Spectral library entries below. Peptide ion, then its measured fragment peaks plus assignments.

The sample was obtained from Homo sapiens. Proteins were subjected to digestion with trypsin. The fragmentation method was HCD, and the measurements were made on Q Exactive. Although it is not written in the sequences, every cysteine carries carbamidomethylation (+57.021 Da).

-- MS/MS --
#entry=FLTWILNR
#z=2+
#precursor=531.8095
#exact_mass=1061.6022
(74.061,5) = Imm-T
(84.045,6)
(84.081,4)
(86.097,79) = Imm-L/I
(89.162,2)
(96.992,2)
(101.071,5)
(102.055,2)
(110.072,4)
(112.087,2) = Imm-R-NH3
(120.081,100) = Imm-F
(129.066,5)
(129.102,6)
(130.065,3)
(130.086,1)
(132.081,3)
(136.075,7)
(143.118,5)
(147.112,3)
(158.092,3) = y1-NH3
(159.092,11) = Imm-W
(171.113,1)
(175.119,19) = y1
(187.086,4)
(187.144,2) = LT-CO internal
(199.180,2) = IL-CO internal
(201.124,2)
(213.160,3)
(215.138,5) = LT internal
(227.175,3) = IL internal
(228.134,1) = LN internal
(233.165,63) = a2
(260.139,11) = TW-CO internal
(261.160,19) = b2
(270.122,2) = TW-H2O internal
(272.134,8) = y2-NH3
(272.176,3) = WI-CO internal
(288.134,16) = TW internal
(288.202,3)
(289.163,6) = y2
(300.169,3) = WI internal
(316.202,1)
(342.694,2) = y5-NH3 2+
(344.196,3) = b3-H2O
(362.207,5) = b3
(368.193,2)
(383.204,2) = LTW-H2O internal
(385.219,7) = y3-NH3
(401.218,5) = LTW internal
(402.246,20) = y3
(498.301,4) = y4-NH3
(515.329,33) = y4
(585.365,3)
(614.398,1)
(684.387,2) = y5-NH3
(685.433,2)
(701.409,25) = y5
(758.429,3)
(784.442,2) = y6-H2O
(785.427,2) = y6-NH3
(802.455,45) = y6
(812.438,6)
(897.525,2) = y7-H2O
(915.538,4) = y7
Estimated probability: 99%

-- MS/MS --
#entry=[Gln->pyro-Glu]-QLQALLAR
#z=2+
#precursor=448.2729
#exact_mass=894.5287
(68.739,3)
(69.827,3)
(69.832,19)
(69.838,8)
(69.841,14)
(69.844,9)
(69.848,3)
(70.066,14)
(70.892,3)
(72.081,15)
(72.831,2)
(73.047,5)
(84.045,10) = a1
(84.081,6)
(85.102,5)
(85.961,3)
(86.097,100) = Imm-L/I
(88.040,3)
(90.310,3)
(91.058,27)
(92.057,3)
(93.055,3)
(98.984,6)
(101.071,21) = Imm-Q
(102.055,3)
(110.071,5)
(119.356,3)
(120.081,31)
(129.102,13)
(130.086,3)
(136.075,15)
(141.101,3)
(143.118,3)
(147.112,5)
(149.023,28)
(154.065,3)
(167.055,17)
(168.056,5)
(169.052,4)
(173.127,3)
(175.118,13) = y1
(197.128,17) = a2
(208.953,5)
(224.064,3)
(225.043,3)
(225.123,5) = b2
(229.130,3) = y2-NH3
(233.164,5)
(242.149,4)
(246.156,6) = y2
(263.197,3)
(286.200,24)
(339.210,3)
(353.181,19) = b3
(359.030,4)
(359.239,13) = y3
(360.029,18)
(361.026,33)
(440.190,3)
(472.327,5) = y4
(543.360,14) = y5
(787.712,3)
Estimated probability: 99%

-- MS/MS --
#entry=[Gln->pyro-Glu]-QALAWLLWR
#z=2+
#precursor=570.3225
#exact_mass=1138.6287
(81.759,4)
(84.045,3) = a1
(84.081,6)
(84.624,4)
(86.097,100) = Imm-L/I
(89.060,6)
(96.991,18)
(102.055,5)
(110.071,7)
(111.478,3)
(120.081,32)
(129.102,14)
(136.076,19)
(147.113,6)
(159.091,26) = Imm-W
(171.112,6)
(175.119,17) = y1
(259.923,4)
(296.162,9) = b3
(361.196,4) = y2
(384.477,4)
(441.937,4)
(474.281,14) = y3
(587.365,16) = y4
(773.439,21) = y5
Estimated probability: 99%